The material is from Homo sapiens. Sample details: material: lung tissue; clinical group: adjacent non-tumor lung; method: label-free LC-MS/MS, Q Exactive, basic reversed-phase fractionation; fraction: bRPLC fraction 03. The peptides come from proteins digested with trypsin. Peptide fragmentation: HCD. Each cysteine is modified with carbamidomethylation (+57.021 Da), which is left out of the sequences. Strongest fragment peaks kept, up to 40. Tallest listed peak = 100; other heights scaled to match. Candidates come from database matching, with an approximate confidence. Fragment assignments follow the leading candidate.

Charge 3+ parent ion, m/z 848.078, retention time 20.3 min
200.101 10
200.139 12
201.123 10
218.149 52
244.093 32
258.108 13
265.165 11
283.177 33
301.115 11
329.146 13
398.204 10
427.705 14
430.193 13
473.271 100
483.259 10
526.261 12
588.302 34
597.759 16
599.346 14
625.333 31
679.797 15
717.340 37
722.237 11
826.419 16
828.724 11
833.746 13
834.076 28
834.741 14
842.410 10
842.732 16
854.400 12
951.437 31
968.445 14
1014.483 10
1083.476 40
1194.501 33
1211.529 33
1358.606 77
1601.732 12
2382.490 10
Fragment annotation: 218.149: y_2; 473.271: y_5; 588.302: y_6; 717.340: y_7; 854.400: y_8; 427.705: y_8++; 968.445: y_9; 1083.476: y_10; 1211.529: y_11; 1358.606: y_12; 679.797: y_12++; 200.139: y_2-H2O; 201.123: y_2-NH3; 1194.501: y_11-NH3; 597.759: y_11-NH3++; 283.177: b_2-NH3; 398.204: b_3-NH3; 526.261: b_4-NH3; 625.333: b_5-NH3; 842.410: p-NH3+++; 200.101: internal-AQ; 244.093: internal-DQ; 258.108: internal-QE; 329.146: internal-AQE; 430.193: internal-TAQE
Shortlist:
* [Carbamyl]-KKDQVTAQEIFQDNHEDGPTAK, 90%
Elemental formula: C107H168N32O40
Calculated monoisotopic mass: 2541.2096 Da
Share of listed intensity explained: 76%
Backbone bonds with an ion: 9 of 21
Protein: X-ray repair cross-complementing protein 5 (XRCC5, P13010)
Position in protein: 544-565
Taxon: Homo sapiens
Order not fixed by the main ion series: K1-I10, G18-T20, A21-K22